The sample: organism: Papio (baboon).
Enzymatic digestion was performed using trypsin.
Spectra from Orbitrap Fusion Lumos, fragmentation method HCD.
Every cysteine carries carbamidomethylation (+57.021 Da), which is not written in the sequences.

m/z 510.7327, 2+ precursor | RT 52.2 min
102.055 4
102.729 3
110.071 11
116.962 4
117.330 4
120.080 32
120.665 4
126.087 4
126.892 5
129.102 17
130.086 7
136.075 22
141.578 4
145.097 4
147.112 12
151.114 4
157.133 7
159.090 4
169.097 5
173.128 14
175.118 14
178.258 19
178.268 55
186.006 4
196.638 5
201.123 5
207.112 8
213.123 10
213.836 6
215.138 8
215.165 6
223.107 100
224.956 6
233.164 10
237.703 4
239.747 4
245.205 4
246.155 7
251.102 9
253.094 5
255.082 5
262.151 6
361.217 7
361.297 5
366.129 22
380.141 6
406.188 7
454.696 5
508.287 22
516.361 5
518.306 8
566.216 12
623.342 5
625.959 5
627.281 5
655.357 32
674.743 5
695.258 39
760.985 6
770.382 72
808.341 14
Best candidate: (+42.01)-GLLECCAR, 90%
Modifications: acetylation on the N-terminus; Formula: C40H69N13O14S2; Theoretical neutral mass: 1019.4528 Da; Precursor mass error: -1.9 ppm; Cleavages seen: 6 of 7; Protein match: Myelin proteolipid protein (PLP1, A0A096NXY6); Position in protein: 2-9; Observed mass: 1019.451 Da
Assigned peaks: {"imm E": 102.055, "y1": 175.118, "b2": 213.123, "y2": 246.155, "y3": 406.188, "y4": 566.216, "y5": 695.258, "y6": 808.341}